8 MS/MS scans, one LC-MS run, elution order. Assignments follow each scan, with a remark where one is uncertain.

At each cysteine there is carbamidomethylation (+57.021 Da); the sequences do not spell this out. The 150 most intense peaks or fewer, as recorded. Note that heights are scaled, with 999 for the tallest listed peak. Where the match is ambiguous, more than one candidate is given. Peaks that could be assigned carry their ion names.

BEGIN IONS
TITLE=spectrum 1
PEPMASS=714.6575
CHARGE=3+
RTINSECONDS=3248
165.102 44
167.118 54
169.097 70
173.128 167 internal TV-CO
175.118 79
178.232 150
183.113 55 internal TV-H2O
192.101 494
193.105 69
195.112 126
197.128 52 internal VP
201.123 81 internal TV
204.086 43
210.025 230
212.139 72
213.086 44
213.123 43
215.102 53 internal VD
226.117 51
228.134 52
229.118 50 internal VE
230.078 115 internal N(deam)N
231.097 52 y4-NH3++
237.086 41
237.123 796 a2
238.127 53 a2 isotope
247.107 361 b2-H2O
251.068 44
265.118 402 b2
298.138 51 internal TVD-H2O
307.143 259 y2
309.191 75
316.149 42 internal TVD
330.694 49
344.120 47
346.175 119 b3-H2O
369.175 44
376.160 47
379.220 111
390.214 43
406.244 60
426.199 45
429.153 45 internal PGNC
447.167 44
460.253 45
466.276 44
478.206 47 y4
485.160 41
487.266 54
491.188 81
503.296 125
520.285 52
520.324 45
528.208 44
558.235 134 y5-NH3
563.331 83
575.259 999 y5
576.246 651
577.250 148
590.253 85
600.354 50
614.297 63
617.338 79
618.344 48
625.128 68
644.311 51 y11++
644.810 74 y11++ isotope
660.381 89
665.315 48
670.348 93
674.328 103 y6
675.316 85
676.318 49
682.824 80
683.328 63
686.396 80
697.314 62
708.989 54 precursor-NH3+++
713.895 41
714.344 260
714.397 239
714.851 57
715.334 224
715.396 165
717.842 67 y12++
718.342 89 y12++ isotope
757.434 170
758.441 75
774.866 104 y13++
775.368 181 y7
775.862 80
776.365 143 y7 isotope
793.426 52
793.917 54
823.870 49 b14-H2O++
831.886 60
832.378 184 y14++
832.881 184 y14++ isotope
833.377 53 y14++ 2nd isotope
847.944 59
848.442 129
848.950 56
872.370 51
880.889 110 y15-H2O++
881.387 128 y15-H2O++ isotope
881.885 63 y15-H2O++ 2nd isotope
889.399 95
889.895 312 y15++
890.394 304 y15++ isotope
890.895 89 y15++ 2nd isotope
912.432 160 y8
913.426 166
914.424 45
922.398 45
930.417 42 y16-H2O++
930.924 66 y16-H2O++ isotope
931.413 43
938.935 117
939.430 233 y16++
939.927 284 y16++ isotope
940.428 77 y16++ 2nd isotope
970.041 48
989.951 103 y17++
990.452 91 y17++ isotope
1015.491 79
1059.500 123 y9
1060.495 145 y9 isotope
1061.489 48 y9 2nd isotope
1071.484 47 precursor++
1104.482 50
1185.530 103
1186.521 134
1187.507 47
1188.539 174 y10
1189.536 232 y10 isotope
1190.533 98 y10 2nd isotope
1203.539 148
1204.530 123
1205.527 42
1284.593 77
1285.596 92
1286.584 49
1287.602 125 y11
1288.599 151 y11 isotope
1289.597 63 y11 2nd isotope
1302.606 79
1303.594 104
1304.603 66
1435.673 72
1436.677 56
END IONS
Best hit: YTVDN(deam)NFVEFHTVPGNCK, 85%; alternatively YTVDNN(deam)FVEFHTVPGNCK, 10%
The fragments leave the site open.

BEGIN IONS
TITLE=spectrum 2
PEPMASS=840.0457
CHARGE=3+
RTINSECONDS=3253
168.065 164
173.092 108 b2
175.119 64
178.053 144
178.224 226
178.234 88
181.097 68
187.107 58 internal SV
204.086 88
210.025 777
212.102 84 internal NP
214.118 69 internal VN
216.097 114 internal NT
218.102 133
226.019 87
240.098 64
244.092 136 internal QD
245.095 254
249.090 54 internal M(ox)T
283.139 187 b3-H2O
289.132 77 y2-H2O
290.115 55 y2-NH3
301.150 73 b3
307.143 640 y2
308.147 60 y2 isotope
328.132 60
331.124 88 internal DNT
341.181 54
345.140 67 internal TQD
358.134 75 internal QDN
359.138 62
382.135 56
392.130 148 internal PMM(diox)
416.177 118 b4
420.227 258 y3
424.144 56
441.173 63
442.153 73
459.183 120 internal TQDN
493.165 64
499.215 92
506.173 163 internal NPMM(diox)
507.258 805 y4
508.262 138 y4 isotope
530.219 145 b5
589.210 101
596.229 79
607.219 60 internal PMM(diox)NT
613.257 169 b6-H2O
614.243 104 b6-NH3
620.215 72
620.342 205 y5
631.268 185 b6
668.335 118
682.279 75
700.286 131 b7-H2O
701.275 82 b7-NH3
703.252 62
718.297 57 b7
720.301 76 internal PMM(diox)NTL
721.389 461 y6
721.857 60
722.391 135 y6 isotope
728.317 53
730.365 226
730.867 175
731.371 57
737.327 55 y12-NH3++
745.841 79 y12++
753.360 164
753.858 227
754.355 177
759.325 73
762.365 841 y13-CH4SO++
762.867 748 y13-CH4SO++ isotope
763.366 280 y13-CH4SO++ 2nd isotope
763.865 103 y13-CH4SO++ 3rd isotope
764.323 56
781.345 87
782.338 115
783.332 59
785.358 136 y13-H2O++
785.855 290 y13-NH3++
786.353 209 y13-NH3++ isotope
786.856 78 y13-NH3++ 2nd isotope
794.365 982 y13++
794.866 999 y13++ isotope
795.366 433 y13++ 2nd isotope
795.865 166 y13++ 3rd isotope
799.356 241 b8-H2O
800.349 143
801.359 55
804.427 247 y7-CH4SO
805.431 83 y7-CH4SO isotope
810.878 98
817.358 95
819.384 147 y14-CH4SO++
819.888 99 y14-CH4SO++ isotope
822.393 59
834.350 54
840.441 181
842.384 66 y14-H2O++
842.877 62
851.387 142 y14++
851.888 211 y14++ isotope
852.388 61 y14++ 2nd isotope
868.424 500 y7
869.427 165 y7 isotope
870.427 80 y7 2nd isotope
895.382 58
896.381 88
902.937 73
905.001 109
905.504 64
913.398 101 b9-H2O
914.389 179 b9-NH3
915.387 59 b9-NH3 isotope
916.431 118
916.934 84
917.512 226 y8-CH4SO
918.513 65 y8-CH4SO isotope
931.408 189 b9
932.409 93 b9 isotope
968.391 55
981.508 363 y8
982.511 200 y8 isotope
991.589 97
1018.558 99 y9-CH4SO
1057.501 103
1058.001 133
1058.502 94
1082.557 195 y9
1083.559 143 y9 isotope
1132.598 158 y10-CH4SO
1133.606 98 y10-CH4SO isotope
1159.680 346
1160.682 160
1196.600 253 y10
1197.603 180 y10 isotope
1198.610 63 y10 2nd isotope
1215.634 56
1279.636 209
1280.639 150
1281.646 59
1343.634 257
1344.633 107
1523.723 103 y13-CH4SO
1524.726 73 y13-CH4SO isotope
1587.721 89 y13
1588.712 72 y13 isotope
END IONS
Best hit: ATQDNTSVNPMM(diox)NTLM(ox)TLSLCK, 55%; alternatively ATQDNTSVNPM(diox)MNTLM(ox)TLSLCK, 35%
The fragments leave the site open.

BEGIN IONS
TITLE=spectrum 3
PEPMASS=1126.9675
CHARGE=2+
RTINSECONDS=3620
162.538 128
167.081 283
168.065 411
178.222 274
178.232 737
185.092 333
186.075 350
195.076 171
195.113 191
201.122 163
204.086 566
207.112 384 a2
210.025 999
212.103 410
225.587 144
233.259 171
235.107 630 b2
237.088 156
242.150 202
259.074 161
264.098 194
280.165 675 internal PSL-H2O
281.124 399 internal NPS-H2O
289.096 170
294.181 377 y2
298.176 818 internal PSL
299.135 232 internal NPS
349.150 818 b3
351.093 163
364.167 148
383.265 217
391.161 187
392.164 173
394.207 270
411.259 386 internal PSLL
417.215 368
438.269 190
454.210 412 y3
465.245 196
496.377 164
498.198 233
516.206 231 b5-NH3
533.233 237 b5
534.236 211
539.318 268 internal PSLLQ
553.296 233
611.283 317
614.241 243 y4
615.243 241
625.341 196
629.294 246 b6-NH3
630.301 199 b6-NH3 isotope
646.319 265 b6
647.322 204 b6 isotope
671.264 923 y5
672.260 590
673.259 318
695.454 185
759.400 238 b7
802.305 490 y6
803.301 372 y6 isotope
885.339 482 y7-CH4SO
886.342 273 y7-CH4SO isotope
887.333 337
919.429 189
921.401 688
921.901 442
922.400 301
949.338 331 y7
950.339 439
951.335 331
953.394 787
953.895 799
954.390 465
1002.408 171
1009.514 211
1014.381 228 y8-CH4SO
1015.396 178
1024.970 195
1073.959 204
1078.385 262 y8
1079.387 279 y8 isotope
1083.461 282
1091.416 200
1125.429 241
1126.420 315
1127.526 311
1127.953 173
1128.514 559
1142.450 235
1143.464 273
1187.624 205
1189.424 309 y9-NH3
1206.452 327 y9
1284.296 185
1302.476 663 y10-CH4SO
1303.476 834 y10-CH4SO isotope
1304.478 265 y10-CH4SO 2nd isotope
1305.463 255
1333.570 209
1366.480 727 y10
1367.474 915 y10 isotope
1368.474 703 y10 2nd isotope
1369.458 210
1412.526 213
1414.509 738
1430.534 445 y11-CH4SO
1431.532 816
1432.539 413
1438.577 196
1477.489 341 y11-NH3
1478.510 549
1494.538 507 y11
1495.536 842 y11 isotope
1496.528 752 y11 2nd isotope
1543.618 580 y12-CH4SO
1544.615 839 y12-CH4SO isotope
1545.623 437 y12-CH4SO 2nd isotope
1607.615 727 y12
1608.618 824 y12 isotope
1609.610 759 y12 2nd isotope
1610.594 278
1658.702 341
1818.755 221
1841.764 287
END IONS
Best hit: YANPSLLQCQQ(deam)M(ox)MGCCFK, 95%

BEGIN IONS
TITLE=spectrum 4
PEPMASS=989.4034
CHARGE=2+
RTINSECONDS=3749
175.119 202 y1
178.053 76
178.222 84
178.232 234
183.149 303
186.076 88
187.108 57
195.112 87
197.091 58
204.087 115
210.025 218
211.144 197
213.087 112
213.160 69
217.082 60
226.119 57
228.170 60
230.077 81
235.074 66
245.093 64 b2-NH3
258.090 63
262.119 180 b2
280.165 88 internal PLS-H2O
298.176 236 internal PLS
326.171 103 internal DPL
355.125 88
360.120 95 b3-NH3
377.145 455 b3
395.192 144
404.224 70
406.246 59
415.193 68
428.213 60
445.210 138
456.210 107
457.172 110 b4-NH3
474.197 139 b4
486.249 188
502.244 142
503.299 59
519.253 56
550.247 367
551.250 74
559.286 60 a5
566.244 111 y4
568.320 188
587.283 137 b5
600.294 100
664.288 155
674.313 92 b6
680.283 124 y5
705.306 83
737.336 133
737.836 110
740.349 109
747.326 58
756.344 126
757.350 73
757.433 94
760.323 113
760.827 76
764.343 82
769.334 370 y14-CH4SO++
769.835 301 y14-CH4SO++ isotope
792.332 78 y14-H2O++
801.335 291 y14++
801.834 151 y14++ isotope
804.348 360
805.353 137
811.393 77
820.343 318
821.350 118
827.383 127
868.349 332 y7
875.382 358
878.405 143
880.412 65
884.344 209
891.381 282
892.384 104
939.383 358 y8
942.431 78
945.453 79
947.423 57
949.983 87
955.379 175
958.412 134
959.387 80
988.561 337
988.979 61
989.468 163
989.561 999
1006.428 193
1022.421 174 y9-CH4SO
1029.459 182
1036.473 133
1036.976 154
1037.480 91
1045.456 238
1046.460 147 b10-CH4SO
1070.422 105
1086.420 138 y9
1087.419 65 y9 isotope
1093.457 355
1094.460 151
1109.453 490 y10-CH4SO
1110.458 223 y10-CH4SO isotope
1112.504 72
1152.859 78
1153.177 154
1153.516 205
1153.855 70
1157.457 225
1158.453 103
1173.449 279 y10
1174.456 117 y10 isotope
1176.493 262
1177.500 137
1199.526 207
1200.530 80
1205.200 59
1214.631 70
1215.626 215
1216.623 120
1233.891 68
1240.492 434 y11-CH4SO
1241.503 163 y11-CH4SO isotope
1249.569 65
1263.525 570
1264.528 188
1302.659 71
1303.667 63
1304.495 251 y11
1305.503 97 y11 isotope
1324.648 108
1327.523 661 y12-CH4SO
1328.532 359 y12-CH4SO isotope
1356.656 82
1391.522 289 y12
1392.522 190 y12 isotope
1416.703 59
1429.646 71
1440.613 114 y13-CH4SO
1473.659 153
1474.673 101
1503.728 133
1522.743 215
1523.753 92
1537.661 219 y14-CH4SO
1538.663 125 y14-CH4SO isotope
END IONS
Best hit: FNDPLSMSM(ox)AGMNPM(diox)MR, 40%; alternatively FNDPLSMSM(ox)AGMNPMM(diox)R, 40%
The fragments leave the site open.

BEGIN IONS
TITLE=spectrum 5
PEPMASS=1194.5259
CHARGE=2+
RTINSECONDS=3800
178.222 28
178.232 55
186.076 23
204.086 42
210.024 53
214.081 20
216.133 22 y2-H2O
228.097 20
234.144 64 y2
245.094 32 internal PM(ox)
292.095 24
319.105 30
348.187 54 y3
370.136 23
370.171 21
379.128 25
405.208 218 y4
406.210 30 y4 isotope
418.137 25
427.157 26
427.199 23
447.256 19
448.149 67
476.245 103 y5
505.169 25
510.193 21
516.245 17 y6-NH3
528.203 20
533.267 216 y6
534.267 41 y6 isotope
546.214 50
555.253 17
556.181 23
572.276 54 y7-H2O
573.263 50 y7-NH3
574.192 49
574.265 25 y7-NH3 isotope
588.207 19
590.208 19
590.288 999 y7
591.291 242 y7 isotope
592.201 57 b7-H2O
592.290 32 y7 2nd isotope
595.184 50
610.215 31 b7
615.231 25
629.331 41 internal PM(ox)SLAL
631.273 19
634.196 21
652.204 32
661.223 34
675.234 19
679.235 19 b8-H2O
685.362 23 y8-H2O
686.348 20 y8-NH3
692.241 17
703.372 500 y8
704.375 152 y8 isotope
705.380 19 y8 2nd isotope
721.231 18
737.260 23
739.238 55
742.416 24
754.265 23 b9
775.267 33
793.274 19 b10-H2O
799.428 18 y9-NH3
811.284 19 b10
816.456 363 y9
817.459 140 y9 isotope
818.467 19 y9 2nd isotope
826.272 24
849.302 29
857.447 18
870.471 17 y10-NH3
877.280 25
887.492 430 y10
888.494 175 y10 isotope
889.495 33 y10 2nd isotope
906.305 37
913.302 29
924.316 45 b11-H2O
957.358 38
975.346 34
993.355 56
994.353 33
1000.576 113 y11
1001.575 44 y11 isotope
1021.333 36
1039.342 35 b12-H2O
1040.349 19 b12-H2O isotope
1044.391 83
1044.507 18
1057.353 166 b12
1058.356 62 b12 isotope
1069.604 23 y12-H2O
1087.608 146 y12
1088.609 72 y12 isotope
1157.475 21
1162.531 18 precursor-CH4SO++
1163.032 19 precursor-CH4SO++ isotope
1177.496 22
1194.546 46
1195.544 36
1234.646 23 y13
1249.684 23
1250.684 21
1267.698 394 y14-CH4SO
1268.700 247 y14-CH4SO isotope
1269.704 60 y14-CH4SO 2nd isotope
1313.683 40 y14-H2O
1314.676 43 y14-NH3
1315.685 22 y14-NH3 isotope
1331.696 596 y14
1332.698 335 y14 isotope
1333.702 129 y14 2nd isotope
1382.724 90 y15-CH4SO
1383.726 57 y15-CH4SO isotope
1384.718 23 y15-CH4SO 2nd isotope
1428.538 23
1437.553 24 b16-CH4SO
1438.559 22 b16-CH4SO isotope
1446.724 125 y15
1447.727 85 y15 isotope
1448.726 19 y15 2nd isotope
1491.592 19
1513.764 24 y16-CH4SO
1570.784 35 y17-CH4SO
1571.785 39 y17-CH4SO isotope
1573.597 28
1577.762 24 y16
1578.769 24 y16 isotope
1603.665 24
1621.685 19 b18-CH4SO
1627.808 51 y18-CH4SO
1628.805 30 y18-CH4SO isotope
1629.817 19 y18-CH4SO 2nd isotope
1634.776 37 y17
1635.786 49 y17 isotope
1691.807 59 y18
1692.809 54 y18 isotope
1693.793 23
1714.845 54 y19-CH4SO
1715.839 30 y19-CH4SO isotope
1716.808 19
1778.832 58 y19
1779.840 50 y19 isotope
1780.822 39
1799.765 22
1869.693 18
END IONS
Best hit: GSASSGM(diox)SGGMDPM(ox)SLALLGGAGNSK, 85%

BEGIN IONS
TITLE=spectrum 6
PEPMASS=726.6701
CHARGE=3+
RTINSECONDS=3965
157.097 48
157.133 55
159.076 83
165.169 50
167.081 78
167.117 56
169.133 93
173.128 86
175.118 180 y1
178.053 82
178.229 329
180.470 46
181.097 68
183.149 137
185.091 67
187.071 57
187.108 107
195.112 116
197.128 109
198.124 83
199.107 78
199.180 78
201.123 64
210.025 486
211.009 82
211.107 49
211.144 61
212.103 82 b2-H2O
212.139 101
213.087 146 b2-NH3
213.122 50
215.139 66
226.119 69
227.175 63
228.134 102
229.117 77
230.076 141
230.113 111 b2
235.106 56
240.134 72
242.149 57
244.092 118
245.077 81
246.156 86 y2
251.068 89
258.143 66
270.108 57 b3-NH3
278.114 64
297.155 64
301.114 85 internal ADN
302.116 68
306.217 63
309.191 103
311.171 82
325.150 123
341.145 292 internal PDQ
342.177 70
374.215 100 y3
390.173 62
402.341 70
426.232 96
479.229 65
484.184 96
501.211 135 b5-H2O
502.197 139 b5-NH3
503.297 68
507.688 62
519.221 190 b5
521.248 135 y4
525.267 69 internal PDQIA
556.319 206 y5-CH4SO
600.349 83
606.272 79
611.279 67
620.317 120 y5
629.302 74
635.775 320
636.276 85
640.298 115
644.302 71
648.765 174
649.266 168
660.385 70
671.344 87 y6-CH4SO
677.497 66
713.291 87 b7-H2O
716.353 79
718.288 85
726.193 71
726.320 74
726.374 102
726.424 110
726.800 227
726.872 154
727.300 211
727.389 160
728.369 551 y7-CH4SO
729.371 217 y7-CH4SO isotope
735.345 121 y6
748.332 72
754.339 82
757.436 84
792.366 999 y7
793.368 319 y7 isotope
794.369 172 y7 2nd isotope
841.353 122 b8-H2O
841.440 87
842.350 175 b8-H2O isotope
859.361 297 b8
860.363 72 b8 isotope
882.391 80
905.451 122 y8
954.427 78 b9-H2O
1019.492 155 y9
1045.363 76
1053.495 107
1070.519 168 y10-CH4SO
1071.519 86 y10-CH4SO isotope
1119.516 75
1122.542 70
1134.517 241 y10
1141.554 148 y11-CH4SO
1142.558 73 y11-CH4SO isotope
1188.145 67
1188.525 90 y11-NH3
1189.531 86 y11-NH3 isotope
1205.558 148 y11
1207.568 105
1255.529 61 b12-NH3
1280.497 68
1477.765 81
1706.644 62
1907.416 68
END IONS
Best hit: QTGMTPDQIADNLGDVM(ox)QAR as its M+1 isotope, 99%

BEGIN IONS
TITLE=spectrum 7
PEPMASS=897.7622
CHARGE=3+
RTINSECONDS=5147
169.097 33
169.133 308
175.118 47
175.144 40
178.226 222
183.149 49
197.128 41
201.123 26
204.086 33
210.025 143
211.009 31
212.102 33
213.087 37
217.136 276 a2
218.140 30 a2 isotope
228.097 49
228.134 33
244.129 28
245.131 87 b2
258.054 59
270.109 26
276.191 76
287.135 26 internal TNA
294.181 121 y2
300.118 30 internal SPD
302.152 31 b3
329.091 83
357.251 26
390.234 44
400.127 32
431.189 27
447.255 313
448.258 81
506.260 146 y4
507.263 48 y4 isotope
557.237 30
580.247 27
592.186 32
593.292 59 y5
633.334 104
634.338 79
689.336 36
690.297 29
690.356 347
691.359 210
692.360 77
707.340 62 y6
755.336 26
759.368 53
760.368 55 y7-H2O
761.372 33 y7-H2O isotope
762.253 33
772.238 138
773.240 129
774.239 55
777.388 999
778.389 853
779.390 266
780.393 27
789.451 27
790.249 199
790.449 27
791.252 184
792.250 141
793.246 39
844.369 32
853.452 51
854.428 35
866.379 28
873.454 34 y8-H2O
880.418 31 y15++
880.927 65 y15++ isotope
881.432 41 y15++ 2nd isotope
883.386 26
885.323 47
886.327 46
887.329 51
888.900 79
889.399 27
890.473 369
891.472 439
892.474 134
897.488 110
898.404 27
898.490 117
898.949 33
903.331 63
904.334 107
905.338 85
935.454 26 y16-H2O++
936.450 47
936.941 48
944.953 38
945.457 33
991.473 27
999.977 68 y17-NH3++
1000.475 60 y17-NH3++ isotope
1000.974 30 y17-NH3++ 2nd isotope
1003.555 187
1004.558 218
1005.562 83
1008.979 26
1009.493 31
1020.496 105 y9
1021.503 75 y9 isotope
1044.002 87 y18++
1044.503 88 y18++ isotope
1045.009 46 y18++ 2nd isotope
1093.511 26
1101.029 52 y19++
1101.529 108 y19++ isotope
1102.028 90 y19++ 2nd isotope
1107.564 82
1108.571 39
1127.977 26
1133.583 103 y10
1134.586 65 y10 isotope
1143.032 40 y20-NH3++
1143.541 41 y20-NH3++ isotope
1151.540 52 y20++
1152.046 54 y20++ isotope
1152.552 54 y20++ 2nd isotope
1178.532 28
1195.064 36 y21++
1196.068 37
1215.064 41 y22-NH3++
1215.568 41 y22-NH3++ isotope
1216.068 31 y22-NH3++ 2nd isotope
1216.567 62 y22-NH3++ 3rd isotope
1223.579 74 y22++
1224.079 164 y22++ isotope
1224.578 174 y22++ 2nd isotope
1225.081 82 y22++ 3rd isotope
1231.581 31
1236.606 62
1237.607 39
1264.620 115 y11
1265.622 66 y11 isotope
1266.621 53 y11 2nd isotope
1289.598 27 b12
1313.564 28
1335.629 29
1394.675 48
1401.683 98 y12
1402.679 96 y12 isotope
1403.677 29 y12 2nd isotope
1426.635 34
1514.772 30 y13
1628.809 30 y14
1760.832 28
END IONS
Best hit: LMGSTNAQQMNLHMIEIANSPDFK as its M+1 isotope, 99%

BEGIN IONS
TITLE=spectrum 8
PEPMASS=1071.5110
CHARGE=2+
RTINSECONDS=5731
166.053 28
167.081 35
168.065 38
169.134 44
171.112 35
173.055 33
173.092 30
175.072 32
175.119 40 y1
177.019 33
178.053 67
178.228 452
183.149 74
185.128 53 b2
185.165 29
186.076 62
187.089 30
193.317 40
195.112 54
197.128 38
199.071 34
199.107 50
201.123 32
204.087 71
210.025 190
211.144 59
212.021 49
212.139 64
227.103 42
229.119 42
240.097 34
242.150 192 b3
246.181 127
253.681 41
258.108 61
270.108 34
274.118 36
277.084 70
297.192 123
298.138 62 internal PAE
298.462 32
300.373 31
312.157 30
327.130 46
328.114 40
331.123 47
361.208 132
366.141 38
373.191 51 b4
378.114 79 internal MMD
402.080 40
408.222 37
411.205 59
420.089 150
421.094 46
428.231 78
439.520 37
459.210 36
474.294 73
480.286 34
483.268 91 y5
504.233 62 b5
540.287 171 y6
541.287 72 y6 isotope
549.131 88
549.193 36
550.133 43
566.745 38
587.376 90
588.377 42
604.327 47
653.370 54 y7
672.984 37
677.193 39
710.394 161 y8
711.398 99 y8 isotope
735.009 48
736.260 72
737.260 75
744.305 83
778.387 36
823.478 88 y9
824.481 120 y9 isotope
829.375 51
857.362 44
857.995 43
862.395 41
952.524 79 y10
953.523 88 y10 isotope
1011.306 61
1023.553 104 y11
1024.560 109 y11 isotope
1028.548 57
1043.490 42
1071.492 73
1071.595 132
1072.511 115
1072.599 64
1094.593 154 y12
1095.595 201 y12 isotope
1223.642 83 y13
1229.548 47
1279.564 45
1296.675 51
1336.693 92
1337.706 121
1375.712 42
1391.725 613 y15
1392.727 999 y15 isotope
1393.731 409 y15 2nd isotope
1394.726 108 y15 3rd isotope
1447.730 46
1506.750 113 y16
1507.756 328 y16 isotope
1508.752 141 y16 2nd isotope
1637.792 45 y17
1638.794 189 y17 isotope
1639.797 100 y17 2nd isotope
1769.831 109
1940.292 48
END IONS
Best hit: LAGMMMDPAEAAELGLGPGGPR as its M+1 isotope, 99%

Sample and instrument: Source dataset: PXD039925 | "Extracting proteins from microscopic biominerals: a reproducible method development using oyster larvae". The specimen is from Magallana hongkongensis. Recorded for this sample: material: larval shell; time: larva. Peptides were generated by digestion with trypsin. Acquired on Orbitrap Fusion Lumos with HCD.